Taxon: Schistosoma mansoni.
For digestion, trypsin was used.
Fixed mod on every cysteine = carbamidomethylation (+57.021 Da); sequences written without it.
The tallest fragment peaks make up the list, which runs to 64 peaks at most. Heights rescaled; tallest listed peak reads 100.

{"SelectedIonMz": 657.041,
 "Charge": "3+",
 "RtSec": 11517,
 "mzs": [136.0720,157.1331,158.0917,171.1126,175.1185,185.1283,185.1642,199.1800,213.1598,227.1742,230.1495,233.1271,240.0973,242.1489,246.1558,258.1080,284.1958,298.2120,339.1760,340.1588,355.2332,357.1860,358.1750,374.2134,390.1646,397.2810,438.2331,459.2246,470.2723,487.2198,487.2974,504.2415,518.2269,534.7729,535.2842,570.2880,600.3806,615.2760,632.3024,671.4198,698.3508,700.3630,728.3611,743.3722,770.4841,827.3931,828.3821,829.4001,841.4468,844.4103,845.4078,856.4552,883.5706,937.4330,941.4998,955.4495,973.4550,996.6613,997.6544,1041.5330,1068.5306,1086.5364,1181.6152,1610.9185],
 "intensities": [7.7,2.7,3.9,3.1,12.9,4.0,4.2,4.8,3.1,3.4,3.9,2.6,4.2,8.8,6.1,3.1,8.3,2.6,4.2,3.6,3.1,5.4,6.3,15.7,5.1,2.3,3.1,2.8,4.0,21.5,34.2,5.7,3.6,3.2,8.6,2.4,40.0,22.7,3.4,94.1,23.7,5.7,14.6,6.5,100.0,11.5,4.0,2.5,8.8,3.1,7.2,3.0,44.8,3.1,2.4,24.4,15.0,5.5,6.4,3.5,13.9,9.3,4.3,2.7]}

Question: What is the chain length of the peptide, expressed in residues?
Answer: 17 residues.

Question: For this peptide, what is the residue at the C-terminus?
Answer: Arginine, written R.

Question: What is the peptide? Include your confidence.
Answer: ETKPPYEQLLVALLQAR
Assignment confidence: 0.99

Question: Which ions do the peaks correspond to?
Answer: int(AL-28) 157.1331; y_1-17 158.0917; int(VA) 171.1126; y_1 175.1185; int(AL) 185.1283; int(LV-28) 185.1642; int(LL-28) 199.1800; int(LV) 213.1598; int(LL) 227.1742; int(TK) 230.1495; int(EQ-18) 240.0973; int(QL) 242.1489; y_2 246.1558; int(EQ) 258.1080; int(LVA) 284.1958; int(ALL) 298.2120; int(QLL) 355.2332; y_3-17 357.1860; int(PPY) 358.1750; y_3 374.2134; int(PYE) 390.1646; int(LLVA) 397.2810; b_4-18 438.2331; y_4-17 470.2723; int(PPYE) 487.2198; y_4 487.2974; int(PYEQ) 518.2269; b_9-18(2+) 534.7729; b_5-18 535.2842; y_5 600.3806; int(PPYEQ) 615.2760; y_6 671.4198; b_6-18 698.3508; int(PPYEQL) 728.3611; y_7 770.4841; b_7-18 827.3931; b_7-17 828.3821; b_7 845.4078; y_8 883.5706; b_8-18 955.4495; b_8 973.4550; y_9 996.6613; b_9-18 1068.5306; b_9 1086.5364; b_10-18 1181.6152; y_14 1610.9185

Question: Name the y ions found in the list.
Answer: y1, y2, y3, y4, y5, y6, y7, y8, y9 and y14.

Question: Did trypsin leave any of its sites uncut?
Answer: No site was missed.

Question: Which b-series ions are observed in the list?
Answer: b7, b8 and b9.

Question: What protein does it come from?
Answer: Annexin B2 (C3VEV0), residues 150 to 166 (shared; other genes: 2).